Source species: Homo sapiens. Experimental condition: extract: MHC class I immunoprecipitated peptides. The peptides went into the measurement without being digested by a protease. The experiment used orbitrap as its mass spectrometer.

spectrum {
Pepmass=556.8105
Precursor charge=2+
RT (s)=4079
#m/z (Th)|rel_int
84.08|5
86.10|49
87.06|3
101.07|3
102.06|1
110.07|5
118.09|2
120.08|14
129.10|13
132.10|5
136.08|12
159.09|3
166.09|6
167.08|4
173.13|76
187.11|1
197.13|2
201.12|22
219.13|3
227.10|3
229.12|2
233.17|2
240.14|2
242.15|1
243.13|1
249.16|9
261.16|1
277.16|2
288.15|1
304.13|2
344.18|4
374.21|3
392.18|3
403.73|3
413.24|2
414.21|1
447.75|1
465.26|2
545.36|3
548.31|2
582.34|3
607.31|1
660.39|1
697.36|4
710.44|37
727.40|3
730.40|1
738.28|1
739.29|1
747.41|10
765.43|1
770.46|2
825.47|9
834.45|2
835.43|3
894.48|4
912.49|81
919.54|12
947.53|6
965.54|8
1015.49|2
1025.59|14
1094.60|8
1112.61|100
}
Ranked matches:
1) SLSDKRFLF [99%]
Modified residues: none
Calculated mass: 1111.6026 Da
Mass error: +3.5 ppm
Explained intensity: 76%
Backbone bonds with an ion: 7 of 8
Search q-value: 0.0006
Neutral mass: 1111.606 Da
Order not shown by the fragments: R6-F7
Identified fragments:
166.09  y1
582.34  y4
710.44  y5
825.47  y6
413.24  y6(2+)
912.49  y7
1025.59  y8
201.12  b2
288.15  b3
834.45  b7
947.53  b8
261.16  y2-H2O
894.48  y7-H2O
447.75  y7-H2O(2+)
465.26  b8-H2O(2+)
173.13  a2
919.54  a8
1112.61  precursor
545.36  internal KRFL
84.08  imm. K-NH3
86.10  imm. L/I
120.08  imm. F